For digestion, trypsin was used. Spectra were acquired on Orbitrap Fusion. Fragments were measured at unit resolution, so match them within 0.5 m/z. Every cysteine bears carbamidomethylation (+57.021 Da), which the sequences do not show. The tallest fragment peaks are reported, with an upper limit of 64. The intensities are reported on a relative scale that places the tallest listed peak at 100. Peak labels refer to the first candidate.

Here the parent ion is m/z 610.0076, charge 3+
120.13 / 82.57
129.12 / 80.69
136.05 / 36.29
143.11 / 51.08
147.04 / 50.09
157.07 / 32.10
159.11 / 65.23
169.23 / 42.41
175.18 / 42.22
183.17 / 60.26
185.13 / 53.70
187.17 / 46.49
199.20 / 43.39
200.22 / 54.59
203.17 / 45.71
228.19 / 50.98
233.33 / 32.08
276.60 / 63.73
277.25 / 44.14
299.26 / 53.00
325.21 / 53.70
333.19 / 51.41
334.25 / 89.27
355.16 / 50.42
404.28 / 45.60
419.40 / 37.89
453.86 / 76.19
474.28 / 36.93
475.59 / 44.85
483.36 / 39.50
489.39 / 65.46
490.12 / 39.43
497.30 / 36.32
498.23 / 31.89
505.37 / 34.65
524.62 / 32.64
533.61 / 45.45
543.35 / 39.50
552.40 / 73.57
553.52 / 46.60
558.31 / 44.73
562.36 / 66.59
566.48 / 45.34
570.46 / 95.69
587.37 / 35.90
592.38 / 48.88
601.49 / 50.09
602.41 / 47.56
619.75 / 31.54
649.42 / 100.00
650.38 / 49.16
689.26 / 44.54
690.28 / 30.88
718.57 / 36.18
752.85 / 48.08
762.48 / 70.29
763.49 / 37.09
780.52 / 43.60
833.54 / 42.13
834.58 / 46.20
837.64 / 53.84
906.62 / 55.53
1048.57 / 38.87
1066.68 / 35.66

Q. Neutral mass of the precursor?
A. 1827.001 Da, calculated as (m/z − 1.00728) × 3.

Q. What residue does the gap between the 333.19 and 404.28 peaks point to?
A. The gap is 71.09, which matches alanine (A), residue mass 71.04.

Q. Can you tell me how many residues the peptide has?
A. 18 amino acid residues.

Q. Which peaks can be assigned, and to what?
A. 147.04 -> y1; 333.19 -> y2; 404.28 -> y3; 505.37 -> y4; 562.36 -> y5; 649.42 -> y6; 762.48 -> y7; 833.54 -> y8; 1048.57 -> y11; 483.36 -> b4; 570.46 -> b5; 837.64 -> b8; 1066.68 -> b11; 129.12 -> a1 or y1-H2O; 159.11 -> immonium W; 650.38 -> y6 iso1; 763.49 -> y7 iso1

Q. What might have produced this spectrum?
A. RLNVSPLGSAALSGTAWK (99%)